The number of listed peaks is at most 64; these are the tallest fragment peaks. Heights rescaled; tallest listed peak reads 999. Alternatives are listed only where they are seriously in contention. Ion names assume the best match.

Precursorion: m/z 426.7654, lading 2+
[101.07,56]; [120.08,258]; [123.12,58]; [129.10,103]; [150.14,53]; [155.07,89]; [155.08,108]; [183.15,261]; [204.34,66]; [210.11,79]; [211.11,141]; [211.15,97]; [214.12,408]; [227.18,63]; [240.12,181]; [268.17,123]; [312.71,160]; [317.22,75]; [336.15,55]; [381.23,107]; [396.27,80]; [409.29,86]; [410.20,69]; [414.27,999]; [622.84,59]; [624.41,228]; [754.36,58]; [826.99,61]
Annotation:
317.22 → y3 +GIK
414.27 → y4 +P
624.41 → y6 +PI
312.71 → y6++
129.10 → y1-H2O
211.11 → b2-H2O
268.17 → IPG internal
Best match: [+42.0106]-SVPIPGIK
Estimated confidence: 90%
Mods: acetylation on the N-terminus
Elemental formula: C40H69N9O11
Monoisotopic mass: 851.5117 Da
Precursor mass error: +5.4 ppm
Matched intensity: 44%
Bond coverage: 3 of 7
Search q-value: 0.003

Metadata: Derived from Saccharomyces cerevisiae. Recorded for this sample: material: mitochondria; genotype: wild type; method: Orbitrap Exploris 480, DDA positive mode. Proteolytic enzyme: trypsin. Frag. method: HCD.